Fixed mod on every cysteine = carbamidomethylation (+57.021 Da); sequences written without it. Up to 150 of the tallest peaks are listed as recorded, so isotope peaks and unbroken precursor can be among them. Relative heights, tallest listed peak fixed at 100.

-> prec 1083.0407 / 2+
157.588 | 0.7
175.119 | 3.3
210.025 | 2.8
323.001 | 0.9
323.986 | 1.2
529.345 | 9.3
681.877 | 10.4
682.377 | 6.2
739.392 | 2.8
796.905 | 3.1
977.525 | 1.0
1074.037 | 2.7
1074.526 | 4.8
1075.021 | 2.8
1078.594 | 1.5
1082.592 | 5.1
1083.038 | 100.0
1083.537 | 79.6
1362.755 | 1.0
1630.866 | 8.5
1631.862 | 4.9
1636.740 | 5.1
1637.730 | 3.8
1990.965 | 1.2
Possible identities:
1. IALCDDDQRLSYADLLQR	0.90
Elemental formula: C91H149N27O32S | Calculated monoisotopic mass: 2164.0583 Da | Precursor error: +4.0 ppm | Protein: Pyochelin synthase PchD (pchD, Q9HWG3) | Residues: 51-68
What each peak is: {"175.12": "y(1)", "529.35": "y(4)", "681.88": "y(11) 2+", "682.38": "y(11) 2+ iso1", "739.39": "y(12) 2+", "796.91": "y(13) 2+", "1074.04": "precursor-H2O 2+", "1074.53": "precursor-NH3 2+", "1075.02": "precursor-NH3 2+ iso1", "1078.59": "y(9)", "1083.04": "precursor 2+", "1083.54": "precursor 2+ iso1", "1362.76": "y(11)", "1636.74": "b(14)", "1990.97": "b(17)"}

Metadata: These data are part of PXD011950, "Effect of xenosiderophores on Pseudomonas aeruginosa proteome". The sample was prepared from Pseudomonas aeruginosa PAO1. Experimental condition: strain: PAO1; material: cell lysate; medium: iron-starvation medium. The digestion used trypsin. The mass spectrometer used for acquisition was Q Exactive.